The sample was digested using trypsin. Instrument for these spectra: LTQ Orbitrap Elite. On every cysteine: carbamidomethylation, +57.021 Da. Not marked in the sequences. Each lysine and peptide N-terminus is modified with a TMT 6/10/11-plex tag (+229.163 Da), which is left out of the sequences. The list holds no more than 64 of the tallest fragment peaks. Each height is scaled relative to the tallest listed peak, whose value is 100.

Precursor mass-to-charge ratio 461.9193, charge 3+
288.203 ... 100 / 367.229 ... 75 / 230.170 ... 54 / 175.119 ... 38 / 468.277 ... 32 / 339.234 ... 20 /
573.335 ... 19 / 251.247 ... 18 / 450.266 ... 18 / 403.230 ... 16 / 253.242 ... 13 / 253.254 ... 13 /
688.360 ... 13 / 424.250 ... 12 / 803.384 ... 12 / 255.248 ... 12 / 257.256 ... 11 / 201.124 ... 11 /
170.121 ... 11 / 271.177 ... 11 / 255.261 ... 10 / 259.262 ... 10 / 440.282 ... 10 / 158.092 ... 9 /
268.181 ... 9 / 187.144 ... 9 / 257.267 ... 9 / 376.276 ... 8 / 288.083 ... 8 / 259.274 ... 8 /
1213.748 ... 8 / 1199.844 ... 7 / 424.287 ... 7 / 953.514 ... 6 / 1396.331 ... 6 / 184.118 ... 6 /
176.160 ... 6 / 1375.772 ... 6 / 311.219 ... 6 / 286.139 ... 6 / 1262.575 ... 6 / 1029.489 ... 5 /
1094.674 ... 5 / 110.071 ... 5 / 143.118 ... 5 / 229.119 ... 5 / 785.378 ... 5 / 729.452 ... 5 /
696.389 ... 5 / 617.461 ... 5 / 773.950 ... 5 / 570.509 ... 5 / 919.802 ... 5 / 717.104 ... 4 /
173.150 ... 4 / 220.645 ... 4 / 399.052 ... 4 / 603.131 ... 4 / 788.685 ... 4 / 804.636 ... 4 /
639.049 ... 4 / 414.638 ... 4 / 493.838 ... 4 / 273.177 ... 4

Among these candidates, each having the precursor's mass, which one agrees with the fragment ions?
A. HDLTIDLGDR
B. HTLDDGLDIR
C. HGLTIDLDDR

B = HTLDDGLDIR.

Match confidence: 99%
Peak annotations: 110.071 = immonium H, 158.092 = y1-NH3, 175.119 = y1, 184.118 = b1++, 201.124 = internal LD-CO, 229.119 = internal LD, 230.170 = cleaved tag, 271.177 = y2-NH3, 286.139 = internal DGL, 288.083 = internal DDG, 288.203 = y2, 339.234 = a1, 367.229 = b1, 403.230 = y3, 440.282 = a2, 450.266 = b2-H2O, 468.277 = b2, 573.335 = y5, 688.360 = y6, 696.389 = b4, 785.378 = y7-H2O, 803.384 = y7